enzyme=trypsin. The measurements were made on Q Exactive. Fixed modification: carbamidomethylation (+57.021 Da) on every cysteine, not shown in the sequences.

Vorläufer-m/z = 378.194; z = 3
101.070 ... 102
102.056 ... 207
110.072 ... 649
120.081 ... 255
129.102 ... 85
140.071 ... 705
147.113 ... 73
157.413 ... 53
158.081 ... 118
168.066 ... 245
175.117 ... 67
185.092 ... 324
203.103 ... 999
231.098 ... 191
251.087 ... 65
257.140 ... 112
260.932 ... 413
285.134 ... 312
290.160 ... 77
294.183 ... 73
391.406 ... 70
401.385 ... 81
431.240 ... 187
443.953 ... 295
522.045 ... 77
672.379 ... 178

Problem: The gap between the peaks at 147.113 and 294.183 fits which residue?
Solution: The gap is 147.070, which matches phenylalanine (F), residue mass 147.068.

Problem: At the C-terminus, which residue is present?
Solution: Residue: lysine (K).

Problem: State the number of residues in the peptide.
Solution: 10 residues in total.

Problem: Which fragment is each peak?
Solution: 147.11 (y1) | 294.18 (y2) | 431.24 (y3) | 672.38 (y6) | 231.10 (b2) | 129.10 (y1-H2O) | 203.10 (a2) | 257.14 (internal HF-CO) | 285.13 (internal HF) | 102.06 (imm. E) | 110.07 (imm. H) | 120.08 (imm. F)

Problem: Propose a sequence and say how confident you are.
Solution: TETEAGIHFK
Assignment confidence: confident, 99%

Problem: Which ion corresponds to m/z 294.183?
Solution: The peak at m/z 294.183 comes from y2, that is, the last 2 residues (FK), charge 1+.

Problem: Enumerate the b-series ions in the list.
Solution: b2.